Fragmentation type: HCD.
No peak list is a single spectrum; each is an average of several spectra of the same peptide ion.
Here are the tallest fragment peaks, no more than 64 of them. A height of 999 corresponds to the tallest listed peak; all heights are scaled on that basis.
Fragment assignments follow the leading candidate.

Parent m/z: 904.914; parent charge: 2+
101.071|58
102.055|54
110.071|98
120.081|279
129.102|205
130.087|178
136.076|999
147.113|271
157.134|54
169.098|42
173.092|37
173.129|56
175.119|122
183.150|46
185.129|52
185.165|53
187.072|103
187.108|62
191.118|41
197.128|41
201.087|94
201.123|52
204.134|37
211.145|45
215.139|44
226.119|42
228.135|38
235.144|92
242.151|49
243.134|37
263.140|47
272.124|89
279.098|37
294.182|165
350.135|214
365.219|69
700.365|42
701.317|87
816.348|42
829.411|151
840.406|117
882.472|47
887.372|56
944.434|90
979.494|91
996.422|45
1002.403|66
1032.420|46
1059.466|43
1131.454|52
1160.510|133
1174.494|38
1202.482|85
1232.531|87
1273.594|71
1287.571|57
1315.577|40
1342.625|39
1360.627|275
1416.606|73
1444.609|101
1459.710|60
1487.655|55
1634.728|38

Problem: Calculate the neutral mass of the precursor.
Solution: From (m/z − 1.00728) × 2 we get 1807.813 Da.

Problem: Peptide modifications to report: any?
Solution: Yes, the peptide carries a sodium ion in place of a proton on E10.

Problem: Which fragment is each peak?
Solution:
  147.113 y1 +K
  294.182 y2 +F
  365.219 y3 +A
  829.411 y7
  944.434 y8 +D
  1059.466 y9 +D
  1160.510 y10 +T
  1273.594 y11 +I
  1360.627 y12 +S
  187.072 b2 +AD
  350.135 b3 +Y
  1131.454 b10
  1202.482 b11 +A
  1315.577 b12 +L
  1444.609 b13 +E
  129.102 y1-H2O
  130.087 y1-NH3
  1342.625 y12-H2O
  1174.494 a11
  1287.571 a12
  1416.606 a13
  157.134 internal AL-CO
  169.098 internal VS-H2O
  173.092 internal EA-CO
  173.129 internal SI-CO
  185.129 internal AL
  187.108 internal VS
  197.128 internal IT-H2O
  201.087 internal EA
  201.123 internal SI
  215.139 internal IT
  235.144 internal YV-CO
  243.134 internal LE
  263.140 internal YV
  279.098 internal DY
  102.055 Imm-E
  120.081 Imm-F
  136.076 Imm-Y

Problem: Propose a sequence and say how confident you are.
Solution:
- ADYVSITDDEALEAFK plus a sodium ion in place of a proton (+21.982 Da), site not determined (99%)

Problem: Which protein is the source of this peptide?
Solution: Tryptophan synthase beta chain (trpB, P0A879), residues 322 to 337.

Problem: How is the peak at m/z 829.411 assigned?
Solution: At m/z 829.411 the ion is y7, which denotes the last 7 residues (EALEAFK), charge 1+.